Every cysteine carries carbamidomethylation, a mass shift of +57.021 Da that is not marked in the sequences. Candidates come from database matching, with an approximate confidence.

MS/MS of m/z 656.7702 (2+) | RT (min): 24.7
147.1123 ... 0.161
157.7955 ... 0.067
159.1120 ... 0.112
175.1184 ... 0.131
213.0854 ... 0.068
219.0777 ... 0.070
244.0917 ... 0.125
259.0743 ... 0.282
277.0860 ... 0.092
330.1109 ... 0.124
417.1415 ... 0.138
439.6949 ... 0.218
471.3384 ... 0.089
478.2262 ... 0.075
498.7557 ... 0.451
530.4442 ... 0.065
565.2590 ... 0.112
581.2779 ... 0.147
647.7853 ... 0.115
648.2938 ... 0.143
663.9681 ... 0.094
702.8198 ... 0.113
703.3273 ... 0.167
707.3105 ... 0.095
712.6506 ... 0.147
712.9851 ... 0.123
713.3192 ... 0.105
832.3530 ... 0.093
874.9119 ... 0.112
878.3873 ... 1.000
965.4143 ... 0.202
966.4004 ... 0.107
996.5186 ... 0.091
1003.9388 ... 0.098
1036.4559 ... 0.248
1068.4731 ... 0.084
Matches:
* EM(ox)ASPSESSESR, 0.99
Elemental formula: C49H81N15O25S
Theoretical neutral mass: 1311.5249 Da
Mass error: +0.7 ppm
Share of listed intensity explained: 47%
Bond coverage: 6 of 11
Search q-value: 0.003
Observed mass: 1311.526 Da
Peak identities: 175.1184 is y1 | 213.0854 is b2-CH4SO | 259.0743 is b2-H2O | 277.0860 is b2 | 330.1109 is b3-H2O | 417.1415 is b4-H2O | 439.6949 is y8(2+) | 478.2262 is y4 | 565.2590 is y5 | 878.3873 is y8 | 965.4143 is y9 | 1036.4559 is y10

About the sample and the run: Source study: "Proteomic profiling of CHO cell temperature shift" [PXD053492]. The biological source of the sample is Cricetulus griseus. Conditions of this sample: strain: CHO-K1 (monoclonal antibody producing); material: cells; medium: SFM-II; treatment: temperature shift to 31 °C. Protein digestion was performed with trypsin. Fragment spectra were generated by HCD and measured on Orbitrap Eclipse.